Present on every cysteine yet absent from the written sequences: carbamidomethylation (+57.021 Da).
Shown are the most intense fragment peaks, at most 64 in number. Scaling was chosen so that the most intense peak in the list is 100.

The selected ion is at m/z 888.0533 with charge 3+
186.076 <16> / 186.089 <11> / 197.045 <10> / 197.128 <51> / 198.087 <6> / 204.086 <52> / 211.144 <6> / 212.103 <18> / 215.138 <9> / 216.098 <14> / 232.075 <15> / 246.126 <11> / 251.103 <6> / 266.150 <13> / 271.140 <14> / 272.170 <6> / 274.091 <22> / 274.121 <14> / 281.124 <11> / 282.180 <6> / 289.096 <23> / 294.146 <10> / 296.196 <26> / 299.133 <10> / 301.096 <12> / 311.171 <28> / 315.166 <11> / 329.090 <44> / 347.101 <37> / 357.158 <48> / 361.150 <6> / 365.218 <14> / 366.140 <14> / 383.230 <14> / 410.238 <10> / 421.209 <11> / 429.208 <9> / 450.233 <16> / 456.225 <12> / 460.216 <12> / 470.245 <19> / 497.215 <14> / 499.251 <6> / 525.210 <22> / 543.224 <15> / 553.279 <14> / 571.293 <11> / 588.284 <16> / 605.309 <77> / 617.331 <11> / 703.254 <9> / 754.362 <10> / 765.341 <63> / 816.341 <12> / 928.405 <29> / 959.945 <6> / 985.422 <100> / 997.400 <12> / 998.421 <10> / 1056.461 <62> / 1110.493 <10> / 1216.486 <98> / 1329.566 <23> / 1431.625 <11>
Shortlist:
1. EGCPVCITVN(deam)TTICAGYCPTMTR (0.65)
2. EGCPVCITVNTTICAGYCPTMTR with an M+1 precursor (0.25)
The extra dalton could be deamidation or an isotope peak.
Ions assigned (best match):
m/z 197.128: internal-PV
m/z 215.138: internal-IT
m/z 232.075: internal-CA
m/z 246.126: internal-CI-CO
m/z 274.121: internal-CI
m/z 289.096: internal-CAG
m/z 329.090: b3-H2O
m/z 347.101: b3
m/z 357.158: internal-CPV
m/z 470.245: internal-PVCI
m/z 525.210: b5-H2O
m/z 543.224: b5
m/z 571.293: internal-PVCIT
m/z 588.284: y5-NH3
m/z 605.309: y5
m/z 703.254: b6
m/z 765.341: y6
m/z 816.341: b7
m/z 928.405: y7
m/z 985.422: y8
m/z 1056.461: y9
m/z 1216.486: y10
m/z 1329.566: y11

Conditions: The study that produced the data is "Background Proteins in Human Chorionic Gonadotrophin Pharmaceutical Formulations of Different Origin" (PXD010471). Sample organism: Homo sapiens. The digesting enzyme was trypsin. Data were collected with HCD fragmentation on Q Exactive.